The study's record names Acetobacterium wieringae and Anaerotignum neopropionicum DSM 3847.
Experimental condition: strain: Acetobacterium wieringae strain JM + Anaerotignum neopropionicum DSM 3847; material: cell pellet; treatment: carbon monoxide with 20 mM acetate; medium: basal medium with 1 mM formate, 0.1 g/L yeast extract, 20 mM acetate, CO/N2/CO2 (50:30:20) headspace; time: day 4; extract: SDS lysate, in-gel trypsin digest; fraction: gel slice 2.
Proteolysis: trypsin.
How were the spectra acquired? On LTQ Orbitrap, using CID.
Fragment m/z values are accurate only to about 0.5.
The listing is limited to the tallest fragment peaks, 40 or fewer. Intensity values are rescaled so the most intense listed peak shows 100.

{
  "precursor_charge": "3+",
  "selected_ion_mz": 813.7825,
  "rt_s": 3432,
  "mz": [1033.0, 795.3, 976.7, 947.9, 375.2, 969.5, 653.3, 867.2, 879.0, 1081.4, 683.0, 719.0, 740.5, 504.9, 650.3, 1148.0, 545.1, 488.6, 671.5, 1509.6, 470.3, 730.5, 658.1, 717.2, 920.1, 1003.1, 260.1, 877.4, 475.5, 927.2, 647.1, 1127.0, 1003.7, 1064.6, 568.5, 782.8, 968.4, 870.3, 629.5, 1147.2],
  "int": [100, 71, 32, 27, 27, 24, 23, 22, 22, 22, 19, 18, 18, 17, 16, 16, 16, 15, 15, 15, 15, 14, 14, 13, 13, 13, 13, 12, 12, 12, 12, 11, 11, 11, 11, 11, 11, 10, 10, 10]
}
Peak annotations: {"y2": 260.1, "y3": 375.2, "y5": 545.1, "y6": 658.1, "y9": 1003.1, "y17++": 879.0, "b7": 683.0, "b9": 867.2, "b10": 968.4, "b15++": 719.0, "b19++": 947.9, "b20++": 976.7, "b21++": 1033.0, "b23++": 1147.2, "b14-H2O++": 653.3, "b22-H2O++": 1081.4}
Plausible peptides: {"AQLADIAALTGAQVISEEIGLDLK": "90%"}
Modifications: none
Formula: C107H183N27O37
Calculated monoisotopic mass: 2438.3268 Da
Mass error: -0.5 ppm
Matched intensity: 50%
Backbone bonds with an ion: 10 of 23
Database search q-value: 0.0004
Protein: Chaperonin GroEL (groL, A0A136WF42)
Residues: 285-308
Species: Anaerotignum neopropionicum
Observed mass: 2438.326 Da
Residues whose order the peaks leave open: A1-A7, A8-L9, G11-I15, S16-E18